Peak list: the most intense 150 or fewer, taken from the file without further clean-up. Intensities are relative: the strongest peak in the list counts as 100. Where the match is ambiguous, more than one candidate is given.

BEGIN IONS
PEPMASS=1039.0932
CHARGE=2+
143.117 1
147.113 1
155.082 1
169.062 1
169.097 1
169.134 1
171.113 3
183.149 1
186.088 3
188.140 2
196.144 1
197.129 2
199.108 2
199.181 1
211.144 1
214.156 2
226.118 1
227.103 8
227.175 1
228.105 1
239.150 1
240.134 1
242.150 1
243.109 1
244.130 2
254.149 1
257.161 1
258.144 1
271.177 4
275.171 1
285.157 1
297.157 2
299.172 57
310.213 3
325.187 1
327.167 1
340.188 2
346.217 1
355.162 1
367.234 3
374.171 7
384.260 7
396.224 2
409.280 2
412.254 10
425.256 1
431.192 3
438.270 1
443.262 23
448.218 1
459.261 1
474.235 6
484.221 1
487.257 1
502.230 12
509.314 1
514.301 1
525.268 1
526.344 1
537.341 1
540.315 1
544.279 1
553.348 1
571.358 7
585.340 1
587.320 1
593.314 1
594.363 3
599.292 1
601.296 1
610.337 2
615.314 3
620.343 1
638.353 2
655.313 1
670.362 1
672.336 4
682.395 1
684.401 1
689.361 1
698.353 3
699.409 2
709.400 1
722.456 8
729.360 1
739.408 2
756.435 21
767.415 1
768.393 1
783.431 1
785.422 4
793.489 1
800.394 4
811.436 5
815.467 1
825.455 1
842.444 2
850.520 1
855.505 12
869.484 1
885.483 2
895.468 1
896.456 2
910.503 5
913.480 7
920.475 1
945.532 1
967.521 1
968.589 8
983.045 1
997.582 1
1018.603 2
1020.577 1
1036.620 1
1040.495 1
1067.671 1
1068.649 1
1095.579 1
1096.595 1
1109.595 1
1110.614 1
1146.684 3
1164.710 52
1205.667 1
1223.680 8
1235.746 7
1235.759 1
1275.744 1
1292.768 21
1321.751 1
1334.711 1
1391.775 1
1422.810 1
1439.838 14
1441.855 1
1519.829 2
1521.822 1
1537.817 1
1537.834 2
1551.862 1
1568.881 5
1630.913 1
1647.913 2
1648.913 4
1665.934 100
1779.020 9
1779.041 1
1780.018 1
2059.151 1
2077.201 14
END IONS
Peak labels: {"147.11": "y1", "275.17": "y2", "443.26": "y4", "571.36": "y5", "699.41": "y6", "756.44": "y7", "855.51": "y8", "968.59": "y9", "1164.71": "y11", "1235.75": "y12", "1292.77": "y13", "1439.84": "y14", "1568.88": "y15", "1665.93": "y16", "1779.02": "y17", "171.11": "b2", "299.17": "b3", "412.25": "b4", "509.31": "b5", "638.35": "b6", "785.42": "b7", "842.44": "b8", "913.48": "b9", "1109.60": "b11", "1321.75": "b13", "257.16": "y2-H2O", "258.14": "y2-NH3", "682.40": "y6-NH3", "739.41": "y7-NH3", "1275.74": "y13-NH3", "1422.81": "y14-NH3", "1551.86": "y15-NH3", "1647.91": "y16-H2O", "1648.91": "y16-NH3", "945.53": "y18-NH3 2+", "620.34": "b6-H2O", "767.42": "b7-H2O", "768.39": "b7-NH3", "895.47": "b9-H2O", "896.46": "b9-NH3", "1205.67": "b12-NH3", "143.12": "a2", "271.18": "a3", "384.26": "a4", "885.48": "a9", "169.10": "int(AP)", "169.13": "int(PV-CO)", "183.15": "int(LP-CO)", "186.09": "int(GQ)", "197.13": "int(PV)", "199.11": "int(PE-CO)", "211.14": "int(LP)", "214.16": "int(QL-CO)", "226.12": "int(GAP)", "227.10": "int(PE)", "242.15": "int(QL)", "285.16": "int(VGQ)", "297.16": "int(PAQ)", "310.21": "int(PVI)", "325.19": "int(GAPV)", "340.19": "int(LPE)", "374.17": "int(PEF)", "396.22": "int(GQLP)", "409.28": "int(PVIV)", "431.19": "int(PEFG)", "487.26": "int(LPEF)", "502.23": "int(PEFGA)", "594.36": "int(PVIVGQ)", "228.11": "int(PE) isotope", "1780.02": "y17 isotope"}
Matches:
1. LGQLPEFGAPVIVGQKPAQK, high
Mods: none
Calculated mass: 2076.1732 Da
Precursor mass error: -0.6 ppm
Backbone bonds with an ion: 16 of 19
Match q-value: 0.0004
Protein: Biotin carboxylase (SMACR_09567, A0A8S8ZG96)
Residues: 774-793
Specificity: one end was not made by the enzyme
Residues whose order the peaks leave open: L1-G2, P10-V11, P17-A18

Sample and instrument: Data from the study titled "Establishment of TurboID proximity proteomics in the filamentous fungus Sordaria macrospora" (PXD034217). The sample was sourced from Sordaria macrospora. Sample details: material: mycelium; medium: Sordaria Westergaard's medium with 50 nM biotin and 40 mg/L arginine; time: 4 days growth; treatment: biotin boost 10 µM, 30 min; extract: biotin affinity purification (Strep-Tactin). Protein digestion was performed with trypsin. Instrument | Q Exactive HF. Note that fragments of known charge are reported as if singly charged.